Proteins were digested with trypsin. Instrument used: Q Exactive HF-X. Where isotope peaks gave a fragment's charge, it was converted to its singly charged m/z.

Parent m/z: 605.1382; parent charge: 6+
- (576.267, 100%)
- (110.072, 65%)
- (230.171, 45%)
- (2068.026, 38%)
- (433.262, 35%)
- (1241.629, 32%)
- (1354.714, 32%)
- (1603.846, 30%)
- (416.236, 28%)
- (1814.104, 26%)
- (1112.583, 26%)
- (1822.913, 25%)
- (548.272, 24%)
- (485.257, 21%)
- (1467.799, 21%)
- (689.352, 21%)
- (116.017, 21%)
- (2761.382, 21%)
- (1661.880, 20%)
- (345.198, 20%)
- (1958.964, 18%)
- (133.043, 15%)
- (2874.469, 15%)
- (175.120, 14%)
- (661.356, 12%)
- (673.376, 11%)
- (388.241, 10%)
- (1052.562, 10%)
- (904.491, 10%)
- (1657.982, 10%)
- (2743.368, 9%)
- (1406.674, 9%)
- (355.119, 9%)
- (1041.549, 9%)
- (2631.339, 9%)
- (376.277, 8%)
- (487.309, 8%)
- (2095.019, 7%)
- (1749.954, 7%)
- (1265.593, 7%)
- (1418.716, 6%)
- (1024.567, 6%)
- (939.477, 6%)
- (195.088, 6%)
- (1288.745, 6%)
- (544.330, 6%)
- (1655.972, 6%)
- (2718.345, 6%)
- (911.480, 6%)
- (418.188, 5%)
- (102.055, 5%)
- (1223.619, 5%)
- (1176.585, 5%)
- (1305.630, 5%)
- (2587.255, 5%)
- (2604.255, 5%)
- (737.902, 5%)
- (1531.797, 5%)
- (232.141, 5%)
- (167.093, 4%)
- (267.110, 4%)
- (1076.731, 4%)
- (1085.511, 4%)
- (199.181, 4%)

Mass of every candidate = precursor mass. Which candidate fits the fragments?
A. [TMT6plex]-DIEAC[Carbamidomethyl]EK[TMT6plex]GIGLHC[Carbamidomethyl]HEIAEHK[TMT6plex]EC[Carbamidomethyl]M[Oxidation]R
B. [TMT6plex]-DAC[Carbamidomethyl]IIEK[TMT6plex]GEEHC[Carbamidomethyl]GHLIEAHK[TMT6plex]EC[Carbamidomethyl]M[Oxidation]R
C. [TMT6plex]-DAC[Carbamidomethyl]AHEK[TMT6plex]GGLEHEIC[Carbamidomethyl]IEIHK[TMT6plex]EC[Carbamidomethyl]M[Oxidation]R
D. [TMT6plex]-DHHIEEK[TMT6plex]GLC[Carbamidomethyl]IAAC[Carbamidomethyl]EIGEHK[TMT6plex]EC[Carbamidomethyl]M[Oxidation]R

Selected: B, [TMT6plex]-DAC[Carbamidomethyl]IIEK[TMT6plex]GEEHC[Carbamidomethyl]GHLIEAHK[TMT6plex]EC[Carbamidomethyl]M[Oxidation]R. How many b and y ions match? 7 for A, 13 for B, 4 for C and 2 for D.

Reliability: high
Peak identities: immonium E = 102.06, immonium H = 110.07, immonium C(cam) = 133.04, y1 = 175.12, whole tag = 230.17, b1 = 345.20, internal-HC[Carbamidomethyl]G = 355.12, a2 = 388.24, b2 = 416.24, y3-CH4SO = 418.19, internal-EK[TMT6plex]G = 544.33, a3 = 548.27, b3 = 576.27, a4 = 661.36, internal-EK[TMT6plex]GE = 673.38, b4 = 689.35, b9++ = 737.90, y5-CH4SO = 904.49, y6-CH4SO = 1041.55, y7-CH4SO = 1112.58, y7 = 1176.59, y8-CH4SO = 1241.63, b7 = 1288.75, y8 = 1305.63, y9-CH4SO = 1354.71, y9 = 1418.72, y10-CH4SO = 1467.80, y10 = 1531.80, b10 = 1603.85, y12-CH4SO = 1661.88, y14-CH4SO = 1958.96, b14 = 2095.02, y18-CH4SO = 2631.34